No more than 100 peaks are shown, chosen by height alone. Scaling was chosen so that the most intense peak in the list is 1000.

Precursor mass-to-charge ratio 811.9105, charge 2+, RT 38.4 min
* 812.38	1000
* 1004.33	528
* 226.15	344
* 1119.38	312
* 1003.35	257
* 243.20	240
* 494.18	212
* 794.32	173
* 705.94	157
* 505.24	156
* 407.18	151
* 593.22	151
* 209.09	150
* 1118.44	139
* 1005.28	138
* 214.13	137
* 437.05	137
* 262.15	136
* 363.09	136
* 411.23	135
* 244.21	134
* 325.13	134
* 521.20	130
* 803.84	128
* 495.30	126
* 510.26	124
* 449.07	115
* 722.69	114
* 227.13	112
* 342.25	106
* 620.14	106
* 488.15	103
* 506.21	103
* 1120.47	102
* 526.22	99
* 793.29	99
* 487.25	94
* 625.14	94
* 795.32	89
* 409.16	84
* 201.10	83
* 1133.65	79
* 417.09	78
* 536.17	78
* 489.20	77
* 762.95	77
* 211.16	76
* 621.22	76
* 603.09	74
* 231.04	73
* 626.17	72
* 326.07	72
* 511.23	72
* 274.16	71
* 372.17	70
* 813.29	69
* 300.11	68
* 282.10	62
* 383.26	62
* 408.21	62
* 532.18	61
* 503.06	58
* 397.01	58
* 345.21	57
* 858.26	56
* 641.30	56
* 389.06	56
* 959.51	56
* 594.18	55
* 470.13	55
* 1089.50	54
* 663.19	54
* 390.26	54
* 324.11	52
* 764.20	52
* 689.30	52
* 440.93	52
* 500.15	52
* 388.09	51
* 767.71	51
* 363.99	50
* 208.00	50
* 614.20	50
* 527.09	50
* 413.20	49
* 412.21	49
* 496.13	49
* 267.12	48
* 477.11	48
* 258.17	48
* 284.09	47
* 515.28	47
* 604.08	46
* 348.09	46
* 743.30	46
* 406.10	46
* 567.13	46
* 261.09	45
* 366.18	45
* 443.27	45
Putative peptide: VNKYDPIAEVMTDK
Assignment confidence: 0.99
Calculated mass: 1621.8022 Da
Mass error: +2.6 ppm
Share of listed intensity explained: 19%
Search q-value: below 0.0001
Taxon: Bacillus subtilis
Measured neutral mass: 1621.806 Da
What each peak is:
b2+ 214.13
y2+ 262.15
b3-H2O+ 324.11
b3-NH3+ 325.13
b3+ 342.25
y3+ 363.09
b4-H2O+ 487.25
b4-NH3+ 488.15
y4+ 494.18
b4+ 505.24
y5+ 593.22
y5+ M+1 594.18
a6+ 689.30
y7+ 793.29
y9+ 1003.35
y10+ 1118.44

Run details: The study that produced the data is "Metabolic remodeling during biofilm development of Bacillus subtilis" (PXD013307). Sampled organism(s): Bacillus subtilis subsp. subtilis NCIB 3610 = ATCC 6051 = DSM 10. Conditions of this sample: strain: NCIB 3610; material: pellicle biofilm cells; time: 28 h. The protein sample was treated with trypsin for digestion. Spectra were acquired by HCD fragmentation. Fragments were measured at unit resolution, so match them within 0.5 m/z.